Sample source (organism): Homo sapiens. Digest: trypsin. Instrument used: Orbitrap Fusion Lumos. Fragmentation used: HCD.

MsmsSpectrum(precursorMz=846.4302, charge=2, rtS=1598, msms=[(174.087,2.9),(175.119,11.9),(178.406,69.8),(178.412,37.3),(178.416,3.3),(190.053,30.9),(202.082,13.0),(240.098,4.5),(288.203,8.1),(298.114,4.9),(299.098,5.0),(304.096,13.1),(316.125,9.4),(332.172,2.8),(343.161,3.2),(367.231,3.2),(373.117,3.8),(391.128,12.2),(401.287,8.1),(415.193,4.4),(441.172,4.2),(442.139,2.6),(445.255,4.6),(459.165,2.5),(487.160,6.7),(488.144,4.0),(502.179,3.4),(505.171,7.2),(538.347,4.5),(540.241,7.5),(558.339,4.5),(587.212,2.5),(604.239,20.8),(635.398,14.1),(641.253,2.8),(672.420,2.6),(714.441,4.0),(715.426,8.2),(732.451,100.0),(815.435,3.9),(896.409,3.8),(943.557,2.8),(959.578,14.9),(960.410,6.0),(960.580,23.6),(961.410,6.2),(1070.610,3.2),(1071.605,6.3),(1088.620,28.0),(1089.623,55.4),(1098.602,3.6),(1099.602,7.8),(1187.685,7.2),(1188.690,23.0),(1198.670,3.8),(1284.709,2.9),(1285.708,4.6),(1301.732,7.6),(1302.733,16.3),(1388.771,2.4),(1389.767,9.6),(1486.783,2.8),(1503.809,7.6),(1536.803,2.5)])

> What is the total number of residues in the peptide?
It has 14 residues.

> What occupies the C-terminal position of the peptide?
Arginine (R)

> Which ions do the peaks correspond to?
175.119  y_1
288.203  y_2
401.287  y_3
538.347  y_4
635.398  y_5
732.451  y_6
959.578  y_8
1088.620  y_9
1187.685  y_10
1301.732  y_11
1388.771  y_12
190.053  b_1
304.096  b_2
391.128  b_3
505.171  b_4
604.239  b_5
960.410  b_8
715.426  y_6-NH3
1070.610  y_9-H2O
1284.709  y_11-NH3
240.098  b_2-CH4SO
373.117  b_3-H2O
441.172  b_4-CH4SO
487.160  b_4-H2O
488.144  b_4-NH3
540.241  b_5-CH4SO
587.212  b_5-NH3
896.409  b_8-CH4SO
174.087  NS-CO internal
202.082  NS internal
298.114  NSN-H2O internal
316.125  NSN internal
332.172  PPH internal
343.161  NVE internal
415.193  NSNV internal
445.255  LPPH internal
558.339  PPHII internal
961.410  b_8 iso1
1285.708  y_11-NH3 iso1

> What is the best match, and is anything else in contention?
(+42.01)-M(+15.99)NSNVENLPPHIIR
P(correct): 99%